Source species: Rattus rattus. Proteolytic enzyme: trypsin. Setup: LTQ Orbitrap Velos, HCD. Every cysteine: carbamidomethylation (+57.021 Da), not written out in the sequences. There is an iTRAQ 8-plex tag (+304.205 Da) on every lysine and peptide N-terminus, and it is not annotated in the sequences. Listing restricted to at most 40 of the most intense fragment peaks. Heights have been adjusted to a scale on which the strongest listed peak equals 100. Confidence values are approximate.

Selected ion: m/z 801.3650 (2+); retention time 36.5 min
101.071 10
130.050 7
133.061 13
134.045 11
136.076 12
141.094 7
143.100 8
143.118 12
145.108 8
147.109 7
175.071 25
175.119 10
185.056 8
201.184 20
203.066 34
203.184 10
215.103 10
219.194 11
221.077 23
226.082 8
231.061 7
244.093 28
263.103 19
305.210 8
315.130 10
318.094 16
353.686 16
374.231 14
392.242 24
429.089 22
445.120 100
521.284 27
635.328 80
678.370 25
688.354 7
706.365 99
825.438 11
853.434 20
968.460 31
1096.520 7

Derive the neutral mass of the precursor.
Take the m/z, subtract 1.00728, multiply what remains by 2, and you get 1600.715 Da.

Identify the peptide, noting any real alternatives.
SENAFDQAVDSD (confidence 0.99)

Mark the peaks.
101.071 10 Imm-Q
130.050 7 unknown
133.061 13 unknown
134.045 11 y(1)
136.076 12 unknown
141.094 7 unknown
143.100 8 unknown
143.118 12 unknown
145.108 8 unknown
147.109 7 unknown
175.071 25 unknown
175.119 10 unknown
185.056 8 unknown
201.184 20 unknown
203.066 34 y(2)-18
203.184 10 unknown
215.103 10 internal-VD
219.194 11 unknown
221.077 23 y(2)
226.082 8 internal-EN-18
231.061 7 unknown
244.093 28 internal-EN
263.103 19 internal-FD
305.210 8 intact tag
315.130 10 internal-ENA
318.094 16 y(3)-18
353.686 16 unknown
374.231 14 unknown
392.242 24 b(1)
429.089 22 unknown
445.120 100 unknown
521.284 27 b(2)
635.328 80 b(3)
678.370 25 a(4)
688.354 7 b(4)-18
706.365 99 b(4)
825.438 11 a(5)
853.434 20 b(5)
968.460 31 b(6)
1096.520 7 b(7)

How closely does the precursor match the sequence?
The calculated m/z is 801.3653, so the error is -0.3 ppm.

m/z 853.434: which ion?
Peak at m/z 853.434, assigned b(5): the first 5 residues (SENAF), charge 1+.

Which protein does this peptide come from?
Ectonucleoside triphosphate diphosphohydrolase 3 (Entpd3, A0A0G2K5S7, Rattus norvegicus), residues 522 to 533.